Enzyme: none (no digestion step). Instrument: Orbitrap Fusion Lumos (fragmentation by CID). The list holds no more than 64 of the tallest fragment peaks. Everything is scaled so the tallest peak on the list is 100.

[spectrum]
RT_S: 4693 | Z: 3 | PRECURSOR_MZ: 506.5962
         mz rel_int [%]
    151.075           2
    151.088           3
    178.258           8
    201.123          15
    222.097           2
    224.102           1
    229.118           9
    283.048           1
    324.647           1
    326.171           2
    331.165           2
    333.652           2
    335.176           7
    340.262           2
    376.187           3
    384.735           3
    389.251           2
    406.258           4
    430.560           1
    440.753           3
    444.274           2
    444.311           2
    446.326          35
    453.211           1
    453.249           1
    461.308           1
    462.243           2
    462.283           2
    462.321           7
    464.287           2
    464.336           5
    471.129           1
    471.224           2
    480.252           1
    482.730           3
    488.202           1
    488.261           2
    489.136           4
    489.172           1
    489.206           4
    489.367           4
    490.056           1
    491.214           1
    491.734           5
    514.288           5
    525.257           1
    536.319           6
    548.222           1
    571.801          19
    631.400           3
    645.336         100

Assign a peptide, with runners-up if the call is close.
DLFDFSTRFITR
Probability: 0.99

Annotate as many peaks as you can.
389.251: y3+
536.319: y4+
440.753: y7++
514.288: y8++
571.801: y9++
645.336: y10++
430.560: y10+++
229.118: b2+
376.187: b3+
491.214: b4+
491.734: b8++
482.730: b8-H2O++
201.123: a2+